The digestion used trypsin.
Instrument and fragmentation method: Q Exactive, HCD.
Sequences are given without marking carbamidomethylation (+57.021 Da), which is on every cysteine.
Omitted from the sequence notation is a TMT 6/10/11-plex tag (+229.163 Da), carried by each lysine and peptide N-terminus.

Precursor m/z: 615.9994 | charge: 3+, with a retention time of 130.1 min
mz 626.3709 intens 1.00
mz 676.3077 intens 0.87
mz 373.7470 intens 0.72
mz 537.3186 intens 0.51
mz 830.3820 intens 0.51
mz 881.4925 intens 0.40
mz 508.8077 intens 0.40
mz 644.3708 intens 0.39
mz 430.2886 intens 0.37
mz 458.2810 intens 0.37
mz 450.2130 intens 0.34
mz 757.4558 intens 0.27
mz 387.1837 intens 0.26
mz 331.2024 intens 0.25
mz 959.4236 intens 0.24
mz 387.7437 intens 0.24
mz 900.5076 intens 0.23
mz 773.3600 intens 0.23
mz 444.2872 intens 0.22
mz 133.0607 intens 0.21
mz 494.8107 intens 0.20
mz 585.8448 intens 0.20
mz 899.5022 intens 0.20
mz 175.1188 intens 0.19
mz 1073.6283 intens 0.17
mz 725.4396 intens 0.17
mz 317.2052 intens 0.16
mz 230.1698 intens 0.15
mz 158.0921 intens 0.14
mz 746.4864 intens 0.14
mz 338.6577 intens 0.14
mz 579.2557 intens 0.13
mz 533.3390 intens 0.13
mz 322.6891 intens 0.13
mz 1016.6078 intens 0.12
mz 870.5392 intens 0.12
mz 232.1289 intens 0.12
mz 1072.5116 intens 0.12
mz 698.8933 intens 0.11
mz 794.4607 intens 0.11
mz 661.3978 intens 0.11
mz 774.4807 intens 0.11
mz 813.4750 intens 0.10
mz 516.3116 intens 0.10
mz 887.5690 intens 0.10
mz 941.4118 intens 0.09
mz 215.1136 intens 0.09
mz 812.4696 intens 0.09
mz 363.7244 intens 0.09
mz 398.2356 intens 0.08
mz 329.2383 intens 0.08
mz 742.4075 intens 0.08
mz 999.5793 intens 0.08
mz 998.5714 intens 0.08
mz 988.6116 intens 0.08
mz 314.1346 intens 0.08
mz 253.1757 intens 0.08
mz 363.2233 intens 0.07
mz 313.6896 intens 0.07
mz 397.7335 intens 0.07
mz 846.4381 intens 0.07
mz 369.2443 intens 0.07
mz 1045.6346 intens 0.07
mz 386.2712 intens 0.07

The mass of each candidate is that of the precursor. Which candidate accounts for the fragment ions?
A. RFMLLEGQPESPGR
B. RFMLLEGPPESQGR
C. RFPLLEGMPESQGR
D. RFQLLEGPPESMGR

D = RFQLLEGPPESMGR.

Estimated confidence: near certain
Marked peaks: 158.09 (y1-NH3), 175.12 (y1), 215.11 (y2-NH3), 230.17 (intact tag), 314.13 (int PES), 322.69 (b3-NH3++), 331.20 (b3++), 338.66 (y6++), 386.27 (b1), 387.18 (y7++), 387.74 (b4++), 444.29 (b5++), 450.21 (y4), 508.81 (b6++), 516.31 (b2-NH3), 533.34 (b2), 537.32 (b7++), 579.26 (y5), 585.84 (b8++), 644.37 (b3-NH3), 661.40 (b3), 676.31 (y6), 698.89 (b10++), 742.41 (b11++), 746.49 (a4), 757.46 (b4-NH3), 773.36 (y7), 774.48 (b4), 830.38 (y8), 870.54 (b5-NH3), 887.57 (b5), 941.41 (y9-H2O), 959.42 (y9), 988.61 (a6), 999.58 (b6-NH3), 1016.61 (b6), 1045.63 (a7), 1072.51 (y10), 1073.63 (b7)